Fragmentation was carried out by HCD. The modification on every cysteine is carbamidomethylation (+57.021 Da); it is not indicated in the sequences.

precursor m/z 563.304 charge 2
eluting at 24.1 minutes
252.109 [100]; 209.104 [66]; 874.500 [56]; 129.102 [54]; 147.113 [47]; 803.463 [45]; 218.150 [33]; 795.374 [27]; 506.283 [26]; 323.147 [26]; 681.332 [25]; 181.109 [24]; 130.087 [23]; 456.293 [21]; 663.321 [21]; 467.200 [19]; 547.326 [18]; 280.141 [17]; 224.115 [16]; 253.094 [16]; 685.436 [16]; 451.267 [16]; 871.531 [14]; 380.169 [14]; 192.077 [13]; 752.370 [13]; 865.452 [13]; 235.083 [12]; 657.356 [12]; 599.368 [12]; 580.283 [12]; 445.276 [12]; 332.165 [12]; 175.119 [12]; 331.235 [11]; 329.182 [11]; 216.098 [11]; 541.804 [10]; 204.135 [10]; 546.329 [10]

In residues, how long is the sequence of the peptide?
The peptide has 11 residues.

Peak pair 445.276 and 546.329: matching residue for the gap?
They sit 101.053 apart, and that matches threonine (T) (residue mass 101.048).

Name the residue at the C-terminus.
Lysine, K.

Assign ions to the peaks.
147.113  y1 +K
218.150  y2 +A
331.235  y3 +L
445.276  y4 +N
546.329  y5 +T
803.463  y8 +GSL
874.500  y9 +A
506.283  y10^2 +H
252.109  b2 +(carb)-AH
323.147  b3 +A
380.169  b4 +G
467.200  b5 +S
580.283  b6 +L
681.332  b7 +T
795.374  b8 +N
129.102  y1-H2O
130.087  y1-NH3
663.321  b7-H2O
332.165  b7-H2O^2
224.115  a2
181.109  internal HA-CO
209.104  internal HA
216.098  internal TN
329.182  internal LTN

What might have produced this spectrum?
(carb)-AHAGSLTNLAK
Probability: 99%

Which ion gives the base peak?
The identity of the m/z 252.109 peak is b2: the first 2 residues (AH), charge 1+.